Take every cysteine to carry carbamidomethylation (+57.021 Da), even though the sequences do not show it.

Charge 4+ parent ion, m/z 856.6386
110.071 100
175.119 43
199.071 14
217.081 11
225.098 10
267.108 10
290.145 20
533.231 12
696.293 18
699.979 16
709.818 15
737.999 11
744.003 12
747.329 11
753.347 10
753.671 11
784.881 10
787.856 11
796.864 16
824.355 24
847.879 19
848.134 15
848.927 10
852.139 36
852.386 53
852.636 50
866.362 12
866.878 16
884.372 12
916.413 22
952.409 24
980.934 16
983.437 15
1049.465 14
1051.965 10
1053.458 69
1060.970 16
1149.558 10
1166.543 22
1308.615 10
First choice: ESSESHNIVITEHEVAQDDHLTQQYNEDR, probability 0.99
PTMs: none
Chemical formula: C141H215N43O57
Mass error: +0.2 ppm
Intensity explained: 86%
Cleavages seen: 17 of 28
Protein: Semenogelin-2 (SEMG2, Q02383)
Protein positions: 549-577
Organism: Homo sapiens
Observed mass: 3422.525 Da
Order not shown by the fragments: E1-S2, S3-I8, I10-E12, A16-D18, N26-E27
Ions assigned: 110.071 (immonium H), 175.119 (y1), 199.071 (b2-H2O), 217.081 (b2), 225.098 (internal-SH), 267.108 (internal-EH), 290.145 (y2), 533.231 (y4), 696.293 (y5), 699.979 (y17(3+)), 709.818 (y11(2+)), 787.856 (b14-H2O(2+)), 796.864 (b14(2+)), 824.355 (y6), 852.139 (prec-H2O(4+)), 852.386 (prec-NH3(4+)), 852.636 (prec-NH3(4+)+i), 866.362 (b8-H2O), 866.878 (y14(2+)), 884.372 (b8), 916.413 (y15(2+)), 952.409 (y7), 980.934 (y16(2+)), 983.437 (b9), 1049.465 (y17(2+)), 1051.965 (b19-H2O(2+)), 1053.458 (y8), 1060.970 (b19(2+)), 1166.543 (y9), 1308.615 (b12-H2O)

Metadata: The sample comes from Homo sapiens. Ions fragmented via HCD.